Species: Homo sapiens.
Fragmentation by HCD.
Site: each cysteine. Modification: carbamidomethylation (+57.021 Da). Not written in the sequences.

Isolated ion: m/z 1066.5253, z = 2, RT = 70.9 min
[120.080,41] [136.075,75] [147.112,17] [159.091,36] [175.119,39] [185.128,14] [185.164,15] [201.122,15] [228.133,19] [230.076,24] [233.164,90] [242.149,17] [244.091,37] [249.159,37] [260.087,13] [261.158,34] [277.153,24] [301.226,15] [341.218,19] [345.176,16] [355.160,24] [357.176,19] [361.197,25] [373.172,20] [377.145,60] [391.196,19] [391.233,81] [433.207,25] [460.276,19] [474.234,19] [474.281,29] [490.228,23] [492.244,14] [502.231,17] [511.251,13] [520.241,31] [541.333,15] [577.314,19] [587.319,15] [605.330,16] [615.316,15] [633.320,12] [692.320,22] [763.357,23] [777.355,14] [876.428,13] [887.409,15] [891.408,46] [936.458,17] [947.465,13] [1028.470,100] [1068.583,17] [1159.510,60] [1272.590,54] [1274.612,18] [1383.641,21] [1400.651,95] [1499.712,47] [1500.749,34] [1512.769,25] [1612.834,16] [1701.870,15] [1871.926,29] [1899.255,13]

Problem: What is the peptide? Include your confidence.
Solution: FIGDSLVQLMHQCEIWR, high, 99%

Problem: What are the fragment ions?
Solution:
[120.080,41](imm(F)) [136.075,75](n/a) [147.112,17](n/a) [159.091,36](imm(W)) [175.119,39](y(1)) [185.128,14](n/a) [185.164,15](n/a) [201.122,15](SL internal) [228.133,19](VQ internal) [230.076,24](n/a) [233.164,90](a(2)) [242.149,17](QL internal) [244.091,37](n/a) [249.159,37](n/a) [260.087,13](GDS internal) [261.158,34](b(2)) [277.153,24](n/a) [301.226,15](n/a) [341.218,19](LVQ internal) [345.176,16](n/a) [355.160,24](n/a) [357.176,19](n/a) [361.197,25](y(2)) [373.172,20](IGDS internal) [377.145,60](n/a) [391.196,19](n/a) [391.233,81](n/a) [433.207,25](b(4)) [460.276,19](n/a) [474.234,19](n/a) [474.281,29](y(3)) [490.228,23](n/a) [492.244,14](a(5)) [502.231,17](b(5)-H2O) [511.251,13](n/a) [520.241,31](b(5)) [541.333,15](n/a) [577.314,19](n/a) [587.319,15](n/a) [605.330,16](a(6)) [615.316,15](b(6)-H2O) [633.320,12](b(6)) [692.320,22](y(10)-NH3(2+)) [763.357,23](y(5)) [777.355,14](n/a) [876.428,13](n/a) [887.409,15](n/a) [891.408,46](y(6)) [936.458,17](y(15)(2+)) [947.465,13](n/a) [1028.470,100](y(7)) [1068.583,17](n/a) [1159.510,60](y(8)) [1272.590,54](y(9)) [1274.612,18](n/a) [1383.641,21](y(10)-NH3) [1400.651,95](y(10)) [1499.712,47](y(11)) [1500.749,34](n/a) [1512.769,25](n/a) [1612.834,16](n/a) [1701.870,15](n/a) [1871.926,29](n/a) [1899.255,13](n/a)

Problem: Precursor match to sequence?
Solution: Error in ppm: +0.8 (calculated m/z 1066.5244).

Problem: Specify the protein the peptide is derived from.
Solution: Platelet-activating factor acetylhydrolase IB subunit alpha1 (PAFAH1B3, Q15102), residues 43 to 59.